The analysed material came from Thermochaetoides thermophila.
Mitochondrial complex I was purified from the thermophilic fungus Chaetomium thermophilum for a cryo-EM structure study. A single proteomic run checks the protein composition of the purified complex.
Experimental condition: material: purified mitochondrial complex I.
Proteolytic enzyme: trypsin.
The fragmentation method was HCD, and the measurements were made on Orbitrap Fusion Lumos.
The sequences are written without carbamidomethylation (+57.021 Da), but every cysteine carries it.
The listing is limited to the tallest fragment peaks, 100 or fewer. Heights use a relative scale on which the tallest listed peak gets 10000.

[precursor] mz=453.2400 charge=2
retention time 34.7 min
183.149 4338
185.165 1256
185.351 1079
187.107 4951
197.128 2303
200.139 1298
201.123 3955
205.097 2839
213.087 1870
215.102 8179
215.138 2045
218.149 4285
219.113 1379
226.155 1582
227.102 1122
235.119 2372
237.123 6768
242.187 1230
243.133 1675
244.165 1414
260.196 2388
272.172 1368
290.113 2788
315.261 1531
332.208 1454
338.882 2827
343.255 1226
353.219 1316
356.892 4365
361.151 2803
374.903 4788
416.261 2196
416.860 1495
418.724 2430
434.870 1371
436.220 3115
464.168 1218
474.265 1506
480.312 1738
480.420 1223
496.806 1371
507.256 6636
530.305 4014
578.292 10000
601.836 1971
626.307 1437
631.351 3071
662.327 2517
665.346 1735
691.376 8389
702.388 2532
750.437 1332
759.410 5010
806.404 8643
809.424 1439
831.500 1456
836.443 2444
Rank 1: VDLAAW(diox)AK (0.90)
Modified residues: dioxidation on W6 | Monoisotopic mass: 904.4654 Da | Mass error: +0.0 ppm | Protein's organism: Chaetomium thermophilum | Neutral mass: 904.465 Da | Residues whose order the peaks leave open: A7-K8
Peak labels: 218.149 = y_2 +AK; 436.220 = y_3 +W(diox); 507.256 = y_4 +A; 578.292 = y_5 +A; 691.376 = y_6 +L; 806.404 = y_7 +D; 215.102 = b_2 +VD; 200.139 = y_2-H2O; 201.123 = y_2-NH3; 187.107 = a_2; 361.151 = int AAW(diox)